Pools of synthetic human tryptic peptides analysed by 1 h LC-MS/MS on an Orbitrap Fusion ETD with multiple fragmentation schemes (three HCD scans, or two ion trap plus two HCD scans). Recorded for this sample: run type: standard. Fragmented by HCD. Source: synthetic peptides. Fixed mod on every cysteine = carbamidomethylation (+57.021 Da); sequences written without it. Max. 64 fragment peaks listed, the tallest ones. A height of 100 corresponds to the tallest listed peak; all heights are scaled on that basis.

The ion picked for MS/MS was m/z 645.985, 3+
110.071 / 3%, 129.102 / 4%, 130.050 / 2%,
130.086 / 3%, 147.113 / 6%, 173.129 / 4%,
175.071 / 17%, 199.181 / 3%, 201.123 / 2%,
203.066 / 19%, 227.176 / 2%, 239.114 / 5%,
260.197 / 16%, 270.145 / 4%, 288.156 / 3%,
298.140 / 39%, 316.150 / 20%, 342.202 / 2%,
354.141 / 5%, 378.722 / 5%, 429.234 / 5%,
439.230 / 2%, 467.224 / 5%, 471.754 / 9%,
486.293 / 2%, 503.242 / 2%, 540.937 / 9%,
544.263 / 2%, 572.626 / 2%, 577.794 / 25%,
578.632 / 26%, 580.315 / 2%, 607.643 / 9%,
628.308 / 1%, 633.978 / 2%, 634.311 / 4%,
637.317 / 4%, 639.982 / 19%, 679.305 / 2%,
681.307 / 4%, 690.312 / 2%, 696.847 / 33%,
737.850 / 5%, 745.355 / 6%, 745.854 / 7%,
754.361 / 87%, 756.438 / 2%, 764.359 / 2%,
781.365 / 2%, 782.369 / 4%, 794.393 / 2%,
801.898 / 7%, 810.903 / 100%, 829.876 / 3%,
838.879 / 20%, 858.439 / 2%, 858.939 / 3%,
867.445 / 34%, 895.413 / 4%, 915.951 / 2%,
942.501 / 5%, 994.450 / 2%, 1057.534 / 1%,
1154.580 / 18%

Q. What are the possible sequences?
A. DSLLDTHPDGENRPEIK, probability 0.99

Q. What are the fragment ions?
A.
m/z 110.071: immonium H
m/z 129.102: y1-H2O
m/z 130.086: y1-NH3
m/z 147.113: y1
m/z 173.129: int(SL-CO)
m/z 175.071: a2
m/z 199.181: int(LL-CO)
m/z 201.123: int(SL)
m/z 203.066: b2
m/z 227.176: int(LL)
m/z 239.114: int(TH)
m/z 260.197: y2
m/z 288.156: a3
m/z 298.140: b3-H2O
m/z 316.150: b3
m/z 342.202: int(LLD)
m/z 354.141: int(DTH)
m/z 378.722: y6++
m/z 429.234: b4
m/z 467.224: int(LDTH)
m/z 471.754: y8++
m/z 486.293: y4
m/z 540.937: y14+++
m/z 544.263: b5
m/z 577.794: y10++
m/z 578.632: y15+++
m/z 607.643: y16+++
m/z 637.317: y11-H2O++
m/z 639.982: parent-H2O+++
m/z 696.847: y12++
m/z 745.355: y13-H2O++
m/z 745.854: y13-NH3++
m/z 754.361: y13++
m/z 756.438: y6
m/z 764.359: b7-H2O
m/z 782.369: b7
m/z 801.898: y14-H2O++
m/z 810.903: y14++
m/z 829.876: b15-H2O++
m/z 838.879: b15++
m/z 858.439: y15-H2O++
m/z 858.939: y15-NH3++
m/z 867.445: y15++
m/z 942.501: y8
m/z 994.450: b9
m/z 1057.534: y9
m/z 1154.580: y10